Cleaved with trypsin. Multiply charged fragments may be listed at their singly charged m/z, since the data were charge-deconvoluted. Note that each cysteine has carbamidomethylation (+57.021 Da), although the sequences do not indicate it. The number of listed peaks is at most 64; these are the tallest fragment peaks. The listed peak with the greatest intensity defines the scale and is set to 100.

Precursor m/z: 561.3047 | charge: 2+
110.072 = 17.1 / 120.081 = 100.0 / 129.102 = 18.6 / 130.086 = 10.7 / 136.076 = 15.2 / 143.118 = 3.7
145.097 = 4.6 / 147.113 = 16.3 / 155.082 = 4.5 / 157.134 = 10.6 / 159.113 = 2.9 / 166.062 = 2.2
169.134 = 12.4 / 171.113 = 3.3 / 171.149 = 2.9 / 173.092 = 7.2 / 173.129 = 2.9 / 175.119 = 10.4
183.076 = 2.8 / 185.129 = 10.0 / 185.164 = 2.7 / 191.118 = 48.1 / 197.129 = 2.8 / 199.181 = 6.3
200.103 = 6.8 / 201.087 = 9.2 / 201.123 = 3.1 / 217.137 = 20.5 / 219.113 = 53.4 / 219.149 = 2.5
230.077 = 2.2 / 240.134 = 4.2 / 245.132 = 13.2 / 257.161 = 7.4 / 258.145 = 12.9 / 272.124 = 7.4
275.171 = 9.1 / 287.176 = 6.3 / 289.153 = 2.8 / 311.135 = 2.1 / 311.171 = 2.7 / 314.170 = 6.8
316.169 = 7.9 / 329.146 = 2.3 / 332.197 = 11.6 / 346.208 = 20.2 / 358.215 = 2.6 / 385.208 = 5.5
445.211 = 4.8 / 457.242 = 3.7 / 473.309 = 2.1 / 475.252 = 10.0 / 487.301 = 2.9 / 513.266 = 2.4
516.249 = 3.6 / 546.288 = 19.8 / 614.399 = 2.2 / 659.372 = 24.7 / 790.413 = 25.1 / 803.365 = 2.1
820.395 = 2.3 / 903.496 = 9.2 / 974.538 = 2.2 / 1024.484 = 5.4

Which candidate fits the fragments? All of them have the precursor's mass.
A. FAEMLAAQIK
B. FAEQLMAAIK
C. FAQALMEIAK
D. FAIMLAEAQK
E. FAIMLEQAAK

D - FAIMLAEAQK.

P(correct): 0.99
Fragment assignments:
  120.08 imm(F)
  129.10 y1-H2O
  130.09 y1-NH3
  147.11 y1
  157.13 internal AI-CO
  173.09 internal AE-CO
  183.08 internal AE-H2O
  185.13 internal AI
  191.12 a2
  200.10 internal AQ
  201.09 internal AE
  217.14 internal IM-CO
  219.11 b2
  245.13 internal IM
  257.16 y2-H2O
  258.15 y2-NH3
  272.12 internal AEA
  275.17 y2
  311.14 internal EAQ-H2O
  314.17 internal LAE
  316.17 internal AIM
  329.15 internal EAQ
  332.20 b3
  346.21 y3
  358.22 internal IML
  385.21 internal LAEA
  445.21 internal MLAE
  457.24 y4-H2O
  475.25 y4
  546.29 y5
  659.37 y6
  790.41 y7
  903.50 y8
  974.54 y9